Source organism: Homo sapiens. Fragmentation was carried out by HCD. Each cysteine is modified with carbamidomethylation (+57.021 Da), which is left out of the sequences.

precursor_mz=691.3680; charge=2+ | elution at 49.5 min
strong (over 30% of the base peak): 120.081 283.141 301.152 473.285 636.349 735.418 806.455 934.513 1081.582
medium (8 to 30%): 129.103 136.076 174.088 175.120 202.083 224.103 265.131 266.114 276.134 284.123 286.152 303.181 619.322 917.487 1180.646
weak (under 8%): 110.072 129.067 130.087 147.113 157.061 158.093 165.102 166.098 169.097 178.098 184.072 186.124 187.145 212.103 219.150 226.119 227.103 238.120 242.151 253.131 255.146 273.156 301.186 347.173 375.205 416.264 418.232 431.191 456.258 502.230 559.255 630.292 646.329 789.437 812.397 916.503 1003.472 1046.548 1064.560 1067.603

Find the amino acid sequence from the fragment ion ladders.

The precursor at m/z 691.3680 with charge 2+ has a neutral mass of 1380.721 Da.

Stepping through the y ions from the C-terminus, beginning from water plus a proton (19.018):
y1 175.120: +156.102 = R
y2 303.181: +128.061 = Q
y3 416.264: +113.083 = L/I
y4 473.285: +57.021 = G
y5 636.349: +163.064 = Y
y6 735.418: +99.069 = V
y7 806.455: +71.037 = A
y8 934.513: +128.058 = Q
y9 1081.582: +147.069 = F
y10 1180.646: +99.064 = V
The gap from the last y ion to the whole peptide (MH+) is 201.08, which corresponds to a gap that may be N + S (this step gives no order)

b series, N-terminal end first, starting from the mass of a proton (1.007):
b2 202.083: +201.076 = a gap that may be N + S (this step gives no order)
b3 301.152: +99.069 = V

Putting the steps together: <201.076>VFQAVYGLQR. This is not a full sequence. Each L may be isoleucine.

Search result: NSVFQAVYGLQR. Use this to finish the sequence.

201.076 = NS (calculated 201.075)
Its calculated mass is 1380.715 Da, and the precursor gives 1380.721.

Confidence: confident
Explained peaks: 120.081 is F immonium, 136.076 is Y immonium, 158.093 is y1-NH3, 174.088 is a2, 175.120 is y1, 184.072 is b2-H2O, 202.083 is b2, 242.151 is int(LQ), 273.156 is a3, 276.134 is int(FQ), 283.141 is b3-H2O, 284.123 is b3-NH3, 286.152 is y2-NH3, 301.152 is b3, 303.181 is y2, 347.173 is int(FQA), 375.205 is int(VFQ), 416.264 is y3, 431.191 is b4-NH3, 456.258 is y4-NH3, 473.285 is y4, 559.255 is b5-NH3, 619.322 is y5-NH3, 630.292 is b6-NH3, 636.349 is y5, 735.418 is y6, 806.455 is y7, 917.487 is y8-NH3, 934.513 is y8, 1064.560 is y9-NH3, 1081.582 is y9, 1180.646 is y10